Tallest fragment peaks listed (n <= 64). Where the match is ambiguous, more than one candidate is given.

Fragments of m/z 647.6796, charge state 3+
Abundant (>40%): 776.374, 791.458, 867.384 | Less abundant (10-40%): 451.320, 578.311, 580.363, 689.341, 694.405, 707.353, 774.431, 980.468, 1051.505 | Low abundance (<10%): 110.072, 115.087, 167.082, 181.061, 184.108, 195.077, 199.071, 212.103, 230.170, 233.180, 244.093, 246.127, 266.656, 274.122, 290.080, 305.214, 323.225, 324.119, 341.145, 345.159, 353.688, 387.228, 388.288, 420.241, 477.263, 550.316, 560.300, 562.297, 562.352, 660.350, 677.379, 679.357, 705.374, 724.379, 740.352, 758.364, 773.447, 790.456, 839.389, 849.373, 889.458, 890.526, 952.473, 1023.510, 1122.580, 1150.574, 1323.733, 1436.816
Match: (+304.21)-DGTEC(+57.02)LAVPNEK(+304.21) [confident]
Elemental formula: C70[13C]14H139N17[15N]4O28S
Error: -0.0 ppm
Matched intensity: 80%
Backbone bonds with an ion: 11 of 11
Precursor neutral mass: 1940.017 Da
Residues the ladder does not order: none
Matched peaks: int. PN-CO 184.108 | int. PN 212.103 | int. NE 244.093 | int. C(+57.02)L-CO 246.127 | int. C(+57.02)L 274.122 | int. EC(+57.02) 290.080 | intact tag 305.214 | int. PNE 341.145 | int. C(+57.02)LA 345.159 | y4-H2O^2 387.228 | b1 420.241 | y1 451.320 | b2 477.263 | a3 550.316 | b3-H2O 560.300 | y2-H2O 562.352 | b3 578.311 | y2 580.363 | y3-NH3 677.379 | a4 679.357 | b4-H2O 689.341 | y3 694.405 | b4 707.353 | y10-NH3^2 724.379 | y4-H2O 773.447 | y4-NH3 774.431 | y4 791.458 | a5 839.389 | b5-H2O 849.373 | b5 867.384 | y5 890.526 | a6 952.473 | b6 980.468 | a7 1023.510 | b7 1051.505 | a8 1122.580 | b8 1150.574

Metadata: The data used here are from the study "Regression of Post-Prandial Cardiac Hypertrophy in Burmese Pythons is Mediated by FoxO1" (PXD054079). organism=Python bivittatus. The sample: material: heart ventricle tissue; mixed: pooled feeding timepoints (TMT multiplex). The digestion used trypsin. The measurements were made on Q Exactive HF-X. Fragments with a clear isotope pattern were recalculated as singly charged ions.